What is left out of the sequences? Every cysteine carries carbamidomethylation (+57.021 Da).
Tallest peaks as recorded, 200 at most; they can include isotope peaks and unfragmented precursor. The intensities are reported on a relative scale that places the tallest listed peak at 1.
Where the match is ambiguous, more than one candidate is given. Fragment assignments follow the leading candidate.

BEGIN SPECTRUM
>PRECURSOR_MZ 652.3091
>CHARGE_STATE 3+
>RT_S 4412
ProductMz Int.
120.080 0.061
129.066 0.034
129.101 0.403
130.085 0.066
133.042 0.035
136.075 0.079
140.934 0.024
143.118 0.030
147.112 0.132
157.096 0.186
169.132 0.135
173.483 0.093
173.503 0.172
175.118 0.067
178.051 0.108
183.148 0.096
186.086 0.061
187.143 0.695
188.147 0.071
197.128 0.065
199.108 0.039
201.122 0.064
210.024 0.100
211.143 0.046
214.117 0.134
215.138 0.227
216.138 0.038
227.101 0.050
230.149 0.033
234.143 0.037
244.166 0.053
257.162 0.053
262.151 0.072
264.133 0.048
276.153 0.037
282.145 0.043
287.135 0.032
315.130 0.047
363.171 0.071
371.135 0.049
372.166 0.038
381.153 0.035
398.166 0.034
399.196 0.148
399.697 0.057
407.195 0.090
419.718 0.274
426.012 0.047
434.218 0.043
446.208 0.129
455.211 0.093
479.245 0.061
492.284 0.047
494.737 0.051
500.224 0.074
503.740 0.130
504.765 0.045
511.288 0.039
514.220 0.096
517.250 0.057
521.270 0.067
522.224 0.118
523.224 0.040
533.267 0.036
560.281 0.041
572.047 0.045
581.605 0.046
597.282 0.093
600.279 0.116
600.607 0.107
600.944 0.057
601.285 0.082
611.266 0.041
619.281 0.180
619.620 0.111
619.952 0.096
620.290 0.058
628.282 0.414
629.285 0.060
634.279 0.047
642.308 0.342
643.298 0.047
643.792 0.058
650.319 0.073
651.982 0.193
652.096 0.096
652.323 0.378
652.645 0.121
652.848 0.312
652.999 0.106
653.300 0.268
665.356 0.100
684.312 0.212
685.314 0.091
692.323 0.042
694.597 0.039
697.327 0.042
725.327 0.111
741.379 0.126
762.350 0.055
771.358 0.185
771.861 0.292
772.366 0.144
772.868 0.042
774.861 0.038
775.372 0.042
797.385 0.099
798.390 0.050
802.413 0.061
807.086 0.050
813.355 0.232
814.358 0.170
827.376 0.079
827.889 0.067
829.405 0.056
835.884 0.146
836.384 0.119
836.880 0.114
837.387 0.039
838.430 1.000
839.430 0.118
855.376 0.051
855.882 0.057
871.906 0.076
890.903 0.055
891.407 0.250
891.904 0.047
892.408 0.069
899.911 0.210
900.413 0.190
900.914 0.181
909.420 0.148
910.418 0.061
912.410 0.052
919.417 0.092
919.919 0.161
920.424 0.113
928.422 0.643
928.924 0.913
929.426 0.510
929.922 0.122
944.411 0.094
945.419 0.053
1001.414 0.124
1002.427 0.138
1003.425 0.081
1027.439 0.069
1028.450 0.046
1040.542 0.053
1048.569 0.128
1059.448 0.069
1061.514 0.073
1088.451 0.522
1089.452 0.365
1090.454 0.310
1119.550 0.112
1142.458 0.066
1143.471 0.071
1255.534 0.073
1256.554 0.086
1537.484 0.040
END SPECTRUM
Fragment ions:
147.11	y(1)
276.15	y(2)
407.20	y(3)
522.22	y(4)
650.32	y(5)
797.39	y(6)
399.20	y(6)++
912.41	y(7)
1027.44	y(8)
514.22	y(8)++
1142.46	y(9)
1255.53	y(10)
628.28	y(10)++
692.32	y(11)++
771.36	y(13)++
835.88	y(14)++
899.91	y(16)++
600.28	y(16)+++
928.42	y(17)++
157.10	b(2)
214.12	b(3)
774.86	b(15)++
130.09	y(1)-NH3
619.28	y(10)-H2O++
762.35	y(13)-H2O++
827.38	y(14)-NH3++
890.90	y(16)-H2O++
891.41	y(16)-NH3++
919.42	y(17)-H2O++
919.92	y(17)-NH3++
129.10	a(2)
186.09	int GGA
315.13	int GGAE
120.08	imm(F)
399.70	y(6)++ 13C
523.22	y(4) 13C
771.86	y(13)++ 13C
772.37	y(13)++ 13C2
772.87	y(13)++ 13C3
798.39	y(6) 13C
836.38	y(14)++ 13C
836.88	y(14)++ 13C2
837.39	y(14)++ 13C3
891.90	y(16)-NH3++ 13C
892.41	y(16)-NH3++ 13C2
900.41	y(16)++ 13C
900.91	y(16)++ 13C2
920.42	y(17)-NH3++ 13C
928.92	y(17)++ 13C
929.43	y(17)++ 13C2
929.92	y(17)++ 13C3
1028.45	y(8) 13C
1143.47	y(9) 13C
Rank 1: VGGAEGTKLDDDFKDMEK - 99%
Formula: C82H131N21O32S
Precursor mass error: +3.3 ppm
Share of listed intensity explained: 39%
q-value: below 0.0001
Source protein: Endophilin-A2 (Sh3gl1, Q62419)
Taxon: Mus musculus
Residues whose order the peaks leave open: G6-T7
Likely co-fragmented peptide: YAHQQPPSPLPVYSSSAK, 3+, precursor 653.00. Ions: b(3) 372.17, y(5) 479.25, b(4) 500.22, y(6) 642.31, y(7) 741.38, y(8) 838.43, b(8) 909.42, y(10) 1048.57, b(10) 1119.55

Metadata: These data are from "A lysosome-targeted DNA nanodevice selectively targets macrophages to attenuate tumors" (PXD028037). Biological source: Mus musculus. The protease used was trypsin. Instrument used: Orbitrap Fusion Lumos. Fragmentation used: HCD.